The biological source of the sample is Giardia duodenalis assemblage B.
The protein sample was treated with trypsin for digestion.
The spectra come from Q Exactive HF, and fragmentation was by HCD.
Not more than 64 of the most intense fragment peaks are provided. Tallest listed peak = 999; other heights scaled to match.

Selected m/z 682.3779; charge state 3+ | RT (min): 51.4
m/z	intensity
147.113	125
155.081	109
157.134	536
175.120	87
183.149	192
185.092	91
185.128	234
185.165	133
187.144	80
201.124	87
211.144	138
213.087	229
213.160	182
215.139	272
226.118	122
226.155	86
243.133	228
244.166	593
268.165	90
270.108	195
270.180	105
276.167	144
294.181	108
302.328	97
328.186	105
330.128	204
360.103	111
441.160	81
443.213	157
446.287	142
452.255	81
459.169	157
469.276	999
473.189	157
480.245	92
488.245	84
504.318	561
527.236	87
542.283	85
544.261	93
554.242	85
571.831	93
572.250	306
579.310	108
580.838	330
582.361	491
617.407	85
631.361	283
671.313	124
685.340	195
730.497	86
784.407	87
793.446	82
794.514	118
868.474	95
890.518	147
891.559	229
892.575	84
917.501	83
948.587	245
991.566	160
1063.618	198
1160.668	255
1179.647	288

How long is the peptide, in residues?
A total of 20 residues.

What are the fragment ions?
mz,ion
147.113,y1
155.081,int(GP)
183.149,int(PI-CO)
185.092,int(PD-CO)
185.165,int(VL-CO)
201.124,int(VT)
211.144,int(PI)
213.087,int(PD)
213.160,int(VL)
215.139,a2
226.118,int(PGA)
226.155,y2-H2O
243.133,b2
244.166,y2
268.165,int(GPI)
270.108,int(PDG)
328.186,int(DVL)
330.128,int(DDV)
360.103,int(EDD)
443.213,int(DDVL)
446.287,y9^2+
452.255,y5-NH3
459.169,int(EDDV)
469.276,y5
473.189,b4
480.245,int(PDGPI)
544.261,a5
554.242,b5-H2O
571.831,y12-H2O^2+
572.250,b5
579.310,int(PDGPIV)
580.838,y12^2+
582.361,y6
631.361,y13^2+
685.340,b6
784.407,b7
794.514,y8
891.559,y9
948.587,y10
1063.618,y11
1160.668,y12

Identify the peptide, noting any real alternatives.
IEDDVLVTPDGPIVLPGAPK (high)

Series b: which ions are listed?
b2, b4, b5, b6 and b7.

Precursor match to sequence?
Taking 682.3770 as the calculated m/z, the error equals +1.3 ppm.

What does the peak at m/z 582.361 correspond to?
m/z 582.361, ion y6, the last 6 residues (LPGAPK), charge 1+.